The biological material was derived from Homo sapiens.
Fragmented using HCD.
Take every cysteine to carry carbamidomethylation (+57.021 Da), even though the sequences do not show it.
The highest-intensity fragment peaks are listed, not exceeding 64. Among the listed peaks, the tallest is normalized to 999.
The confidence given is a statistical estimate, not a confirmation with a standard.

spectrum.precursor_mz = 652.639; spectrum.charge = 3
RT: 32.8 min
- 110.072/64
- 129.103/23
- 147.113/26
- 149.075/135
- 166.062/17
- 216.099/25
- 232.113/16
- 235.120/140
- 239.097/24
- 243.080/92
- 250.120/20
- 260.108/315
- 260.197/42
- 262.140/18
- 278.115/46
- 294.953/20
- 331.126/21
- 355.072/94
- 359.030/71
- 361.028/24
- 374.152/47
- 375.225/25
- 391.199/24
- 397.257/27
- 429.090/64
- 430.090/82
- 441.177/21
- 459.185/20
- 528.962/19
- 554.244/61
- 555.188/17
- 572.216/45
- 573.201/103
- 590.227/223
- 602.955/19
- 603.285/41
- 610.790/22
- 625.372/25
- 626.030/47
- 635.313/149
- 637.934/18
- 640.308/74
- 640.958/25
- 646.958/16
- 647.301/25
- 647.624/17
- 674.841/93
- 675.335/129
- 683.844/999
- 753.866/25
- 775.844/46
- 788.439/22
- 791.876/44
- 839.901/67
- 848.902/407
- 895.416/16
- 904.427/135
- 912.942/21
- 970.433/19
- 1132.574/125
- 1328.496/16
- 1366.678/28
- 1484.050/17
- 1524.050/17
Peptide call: MQNTDPHSQEYVEHLK (prob. 99%)
PTMs: none | Cleavages seen: 11 of 15 | Precursor neutral mass: 1954.895 Da
Assigned peaks: 147.113 is y1 | 260.197 is y2 | 397.257 is y3 | 625.372 is y5 | 788.439 is y6 | 1132.574 is y9 | 635.313 is y10^2 | 1366.678 is y11 | 683.844 is y11^2 | 791.876 is y13^2 | 848.902 is y14^2 | 912.942 is y15^2 | 260.108 is b2 | 374.152 is b3 | 590.227 is b5 | 129.103 is y1-18 | 674.841 is y11-18^2 | 675.335 is y11-17^2 | 839.901 is y14-18^2 | 904.427 is y15-17^2 | 243.080 is b2-17 | 572.216 is b5-18 | 573.201 is b5-17 | 232.113 is a2 | 646.958 is p-17^3 | 216.099 is internal-NT | 235.120 is internal-PH | 331.126 is internal-NTD | 459.185 is internal-QNTD | 110.072 is imm. H